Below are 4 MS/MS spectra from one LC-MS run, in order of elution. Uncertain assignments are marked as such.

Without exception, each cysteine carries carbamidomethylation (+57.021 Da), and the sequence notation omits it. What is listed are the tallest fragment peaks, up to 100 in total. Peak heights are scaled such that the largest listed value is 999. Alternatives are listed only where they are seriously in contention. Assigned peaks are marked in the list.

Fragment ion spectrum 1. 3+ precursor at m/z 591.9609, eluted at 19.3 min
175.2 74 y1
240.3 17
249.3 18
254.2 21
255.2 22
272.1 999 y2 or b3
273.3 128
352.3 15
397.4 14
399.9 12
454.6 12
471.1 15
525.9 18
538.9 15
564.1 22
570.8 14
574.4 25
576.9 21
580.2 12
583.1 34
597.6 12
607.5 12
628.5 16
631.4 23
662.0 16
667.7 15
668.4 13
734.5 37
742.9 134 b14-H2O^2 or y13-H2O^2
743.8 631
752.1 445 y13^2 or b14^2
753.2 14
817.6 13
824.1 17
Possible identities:
1) EAALRREMSQGDASPR, 55%
2) QKGHHIGAQSVEDDPR, 25%
Neutral mass: 1772.861 Da

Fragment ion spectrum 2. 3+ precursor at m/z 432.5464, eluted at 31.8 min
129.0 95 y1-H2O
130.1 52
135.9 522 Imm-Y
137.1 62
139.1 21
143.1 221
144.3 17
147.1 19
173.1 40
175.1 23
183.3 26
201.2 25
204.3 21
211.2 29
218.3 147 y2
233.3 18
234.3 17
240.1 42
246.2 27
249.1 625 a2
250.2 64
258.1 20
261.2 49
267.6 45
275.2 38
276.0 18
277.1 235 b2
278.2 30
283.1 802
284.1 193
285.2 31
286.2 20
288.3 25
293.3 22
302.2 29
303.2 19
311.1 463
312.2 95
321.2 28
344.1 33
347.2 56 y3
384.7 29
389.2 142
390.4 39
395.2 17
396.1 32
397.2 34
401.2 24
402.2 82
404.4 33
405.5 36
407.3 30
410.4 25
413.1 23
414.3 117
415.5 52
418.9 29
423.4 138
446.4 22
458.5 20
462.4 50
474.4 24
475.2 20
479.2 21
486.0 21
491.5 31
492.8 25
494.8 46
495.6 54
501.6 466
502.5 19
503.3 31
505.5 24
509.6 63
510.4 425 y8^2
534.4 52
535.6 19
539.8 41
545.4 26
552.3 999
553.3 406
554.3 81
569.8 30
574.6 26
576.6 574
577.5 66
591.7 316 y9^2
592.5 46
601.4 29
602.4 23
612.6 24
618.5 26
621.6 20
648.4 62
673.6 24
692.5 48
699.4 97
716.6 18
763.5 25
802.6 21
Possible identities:
1) LYQKDWDEAK, 95%
Protein match: Nebulin (Neb, A0A571BF58)
Neutral mass: 1294.617 Da

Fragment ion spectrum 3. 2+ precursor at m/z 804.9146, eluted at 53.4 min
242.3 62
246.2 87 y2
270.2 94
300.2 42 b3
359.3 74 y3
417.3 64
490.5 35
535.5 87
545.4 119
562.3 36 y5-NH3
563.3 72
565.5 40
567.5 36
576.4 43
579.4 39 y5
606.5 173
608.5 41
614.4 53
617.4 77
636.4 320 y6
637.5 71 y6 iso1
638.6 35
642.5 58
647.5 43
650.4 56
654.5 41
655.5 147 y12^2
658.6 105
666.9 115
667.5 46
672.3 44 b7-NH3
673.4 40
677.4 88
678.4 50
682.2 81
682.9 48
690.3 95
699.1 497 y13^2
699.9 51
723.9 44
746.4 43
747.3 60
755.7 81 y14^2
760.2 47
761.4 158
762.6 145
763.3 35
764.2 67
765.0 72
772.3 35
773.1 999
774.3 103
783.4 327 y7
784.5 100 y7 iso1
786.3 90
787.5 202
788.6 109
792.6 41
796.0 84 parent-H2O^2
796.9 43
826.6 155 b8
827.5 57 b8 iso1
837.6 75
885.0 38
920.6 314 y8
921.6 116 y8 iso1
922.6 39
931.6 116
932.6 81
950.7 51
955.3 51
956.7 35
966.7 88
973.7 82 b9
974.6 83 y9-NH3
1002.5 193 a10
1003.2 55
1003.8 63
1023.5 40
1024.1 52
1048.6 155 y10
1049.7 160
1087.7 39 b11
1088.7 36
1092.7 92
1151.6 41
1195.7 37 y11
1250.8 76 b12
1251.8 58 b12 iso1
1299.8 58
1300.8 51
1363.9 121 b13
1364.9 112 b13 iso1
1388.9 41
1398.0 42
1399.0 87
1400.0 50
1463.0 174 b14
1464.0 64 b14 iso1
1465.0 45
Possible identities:
1) VLSNM[Oxidation]GAHFGGYLVK, 99%
Protein match: Troponin T, slow skeletal muscle (Tnnt1, O88346)
Neutral mass: 1607.815 Da

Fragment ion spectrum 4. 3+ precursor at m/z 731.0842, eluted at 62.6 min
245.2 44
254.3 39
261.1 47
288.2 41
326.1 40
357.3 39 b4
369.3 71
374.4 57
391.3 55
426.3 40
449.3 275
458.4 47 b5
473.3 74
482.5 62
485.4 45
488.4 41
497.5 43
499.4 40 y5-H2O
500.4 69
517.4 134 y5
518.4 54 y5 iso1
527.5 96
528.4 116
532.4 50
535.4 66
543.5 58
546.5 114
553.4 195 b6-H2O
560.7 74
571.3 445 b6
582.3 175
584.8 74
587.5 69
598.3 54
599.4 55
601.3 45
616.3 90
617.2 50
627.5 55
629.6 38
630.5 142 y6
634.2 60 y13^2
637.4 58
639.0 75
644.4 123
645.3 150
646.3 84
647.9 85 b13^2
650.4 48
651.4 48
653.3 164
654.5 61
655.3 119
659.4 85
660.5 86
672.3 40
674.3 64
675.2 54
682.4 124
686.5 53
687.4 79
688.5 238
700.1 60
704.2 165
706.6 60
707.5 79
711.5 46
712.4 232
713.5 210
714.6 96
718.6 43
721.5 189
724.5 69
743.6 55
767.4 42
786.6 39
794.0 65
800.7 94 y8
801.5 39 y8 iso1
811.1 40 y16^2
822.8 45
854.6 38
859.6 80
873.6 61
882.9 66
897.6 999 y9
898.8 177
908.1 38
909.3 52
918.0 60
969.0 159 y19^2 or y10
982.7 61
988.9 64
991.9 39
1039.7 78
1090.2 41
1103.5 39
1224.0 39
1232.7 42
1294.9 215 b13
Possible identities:
1) APSTTIPKENLAAPAVLPVSSK, 90%
Protein match: Nascent polypeptide-associated complex subunit alpha, muscle-specific form (Naca, P70670)
Neutral mass: 2190.231 Da

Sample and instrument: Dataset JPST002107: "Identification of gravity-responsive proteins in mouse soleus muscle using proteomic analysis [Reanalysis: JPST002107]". This one is from Mus musculus. Peptides were generated by digestion with trypsin. Recorded with CID fragmentation (instrument: LTQ Orbitrap Elite). MS2 resolution: low (0.5 m/z tolerance).